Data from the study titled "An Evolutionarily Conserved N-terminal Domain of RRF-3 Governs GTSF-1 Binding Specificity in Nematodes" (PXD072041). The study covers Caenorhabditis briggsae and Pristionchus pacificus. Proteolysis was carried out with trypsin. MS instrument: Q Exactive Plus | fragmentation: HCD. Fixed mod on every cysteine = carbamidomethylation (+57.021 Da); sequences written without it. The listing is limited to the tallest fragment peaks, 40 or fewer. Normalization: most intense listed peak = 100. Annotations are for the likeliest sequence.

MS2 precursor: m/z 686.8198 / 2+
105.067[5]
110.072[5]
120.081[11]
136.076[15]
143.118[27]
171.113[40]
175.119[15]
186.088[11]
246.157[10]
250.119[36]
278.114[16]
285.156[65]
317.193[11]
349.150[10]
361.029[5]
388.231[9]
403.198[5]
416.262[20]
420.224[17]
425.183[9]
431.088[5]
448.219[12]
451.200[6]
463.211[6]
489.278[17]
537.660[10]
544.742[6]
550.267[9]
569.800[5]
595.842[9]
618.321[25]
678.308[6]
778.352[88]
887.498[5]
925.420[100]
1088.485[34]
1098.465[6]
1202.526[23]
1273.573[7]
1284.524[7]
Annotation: y1 175.119 | y2 246.157 | y3 317.193 | y4 388.231 | y5 489.278 | y6 618.321 | y7 778.352 | y8 925.420 | y8^2+ 463.211 | y9 1088.485 | y9^2+ 544.742 | y10 1202.526 | y11 1273.573 | b2 171.113 | b3 285.156 | b4 448.219 | a2 143.118 | a4 420.224 | precursor-17^2+ 678.308 | AN internal 186.088 | NY-28 internal 250.119 | NY internal 278.114 | ANY internal 349.150 | NYF internal 425.183 | imm(F) 120.081 | imm(Y) 136.076
Sequences that fit: {"VANYFCETAAAR": 0.99}
Modifications: only the fixed ones
Elemental formula: C59H89N17O19S
Share of listed intensity explained: 86%
Cleavages seen: 11 of 11
Organism: Pristionchus pacificus
Order not fixed by the main ion series: none